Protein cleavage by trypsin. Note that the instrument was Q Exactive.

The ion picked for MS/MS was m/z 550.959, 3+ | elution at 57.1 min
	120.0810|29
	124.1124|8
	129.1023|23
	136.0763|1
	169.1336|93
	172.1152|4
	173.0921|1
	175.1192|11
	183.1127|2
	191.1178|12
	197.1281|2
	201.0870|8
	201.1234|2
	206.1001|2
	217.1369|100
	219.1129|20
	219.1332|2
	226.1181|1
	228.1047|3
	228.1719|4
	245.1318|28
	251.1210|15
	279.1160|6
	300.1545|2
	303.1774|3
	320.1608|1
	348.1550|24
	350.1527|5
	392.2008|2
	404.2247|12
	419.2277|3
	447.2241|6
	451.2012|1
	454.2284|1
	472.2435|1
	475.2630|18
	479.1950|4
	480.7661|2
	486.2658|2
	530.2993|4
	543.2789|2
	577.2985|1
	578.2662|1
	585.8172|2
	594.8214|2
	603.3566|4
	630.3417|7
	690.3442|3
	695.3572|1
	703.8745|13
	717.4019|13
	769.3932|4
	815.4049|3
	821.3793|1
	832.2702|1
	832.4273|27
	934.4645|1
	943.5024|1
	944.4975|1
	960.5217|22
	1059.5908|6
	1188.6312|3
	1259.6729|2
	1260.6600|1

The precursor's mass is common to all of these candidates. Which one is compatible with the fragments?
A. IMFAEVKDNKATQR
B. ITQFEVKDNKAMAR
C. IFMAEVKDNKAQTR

IMFAEVKDNKATQR, option A. Matched ions (b and y): 20 for A, 2 for B and 17 for C.

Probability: 0.99
Annotated peaks:
- 120.0810: F immonium
- 173.0921: int. AT
- 175.1192: y1
- 191.1178: int. FA-CO
- 201.0870: int. AE
- 217.1369: a2
- 219.1129: int. FA
- 228.1719: int. VK
- 245.1318: b2
- 251.1210: int. MF-CO
- 279.1160: int. MF
- 300.1545: int. AEV
- 303.1774: y2
- 348.1550: int. FAE
- 350.1527: int. MFA
- 392.2008: b3
- 404.2247: y3
- 447.2241: int. FAEV
- 472.2435: int. EVKD
- 475.2630: y4
- 479.1950: int. MFAE
- 480.7661: y8++
- 486.2658: int. KDNK
- 530.2993: y9++
- 585.8172: y10-H2O++
- 594.8214: y10++
- 603.3566: y5
- 630.3417: y11++
- 695.3572: y12-NH3++
- 703.8745: y12++
- 717.4019: y6
- 769.3932: y13++
- 815.4049: y7-NH3
- 832.4273: y7
- 934.4645: b8
- 943.5024: y8-NH3
- 944.4975: y8-NH3 isotope
- 960.5217: y8
- 1059.5908: y9
- 1188.6312: y10
- 1259.6729: y11